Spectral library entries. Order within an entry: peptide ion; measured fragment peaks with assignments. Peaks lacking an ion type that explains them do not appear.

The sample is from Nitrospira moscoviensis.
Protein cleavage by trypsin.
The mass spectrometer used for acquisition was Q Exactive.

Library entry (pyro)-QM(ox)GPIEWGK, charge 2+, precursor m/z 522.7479
84.045:17 (a1+)
84.082:58 (imm. K-NH3)
86.097:100 (imm. L/I)
101.072:14 (imm. Q)
101.108:4 (imm. K)
102.056:10 (imm. E)
104.054:3 (imm. M)
129.103:72 (y1-H2O+)
130.087:18 (y1-NH3+)
147.113:27 (y1+)
159.092:6 (imm. W)
186.124:7 (y2-H2O+)
187.108:5 (y2-NH3+)
195.077:22 (b2-CH4SO+)
204.135:29 (y2+)
251.126:31 (y4-H2O++)
252.099:6 (b3-CH4SO+)
259.074:8 (b2+)
268.165:5 (internal-GPI)
316.097:12 (b3+)
340.189:3 (internal-PIE)
385.156:5 (a4+)
390.214:15 (y3+)
397.208:4 (internal-GPIE)
413.150:3 (b4+)
501.246:10 (y4-H2O+)
519.259:10 (y4+)
632.341:4 (y5+)
729.391:3 (y6+)
786.416:5 (y7+)
Est. probability: 0.99

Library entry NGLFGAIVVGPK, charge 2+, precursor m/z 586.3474
84.082:15 (imm. K-NH3)
86.097:100 (imm. L/I)
87.056:6 (a1+)
120.081:48 (imm. F)
127.087:5 (internal-GP-CO)
129.103:26 (y1-H2O+)
130.087:6 (y1-NH3+)
143.118:7 (internal-GL-CO)
144.077:20 (a2+)
147.113:8 (y1+)
155.045:1 (b2-NH3+)
155.082:4 (internal-GP)
171.114:4 (internal-GL)
172.072:82 (b2+)
185.165:3 (internal-IV-CO)
205.097:4 (internal-FG)
213.159:2 (internal-IV)
226.153:5 (y2-H2O+)
233.165:6 (internal-LF-CO)
242.150:9 (internal-GAI)
244.166:15 (y2+)
257.161:8 (a3+)
261.161:2 (internal-LF)
267.145:9 (b3-H2O+)
268.129:19 (b3-NH3+)
276.135:9 (internal-FGA)
283.177:3 (y3-H2O+)
284.199:2 (internal-AIV)
285.156:68 (b3+)
301.188:46 (y3+)
341.219:10 (internal-GAIV)
375.204:4 (internal-GLFG)
389.219:7 (internal-LFGA)
400.256:30 (y4+)
432.225:2 (b4+)
499.325:13 (y5+)
612.409:8 (y6+)
683.445:7 (y7+)
740.469:38 (y8+)
887.536:37 (y9+)
1000.626:2 (y10+)
Est. probability: 0.99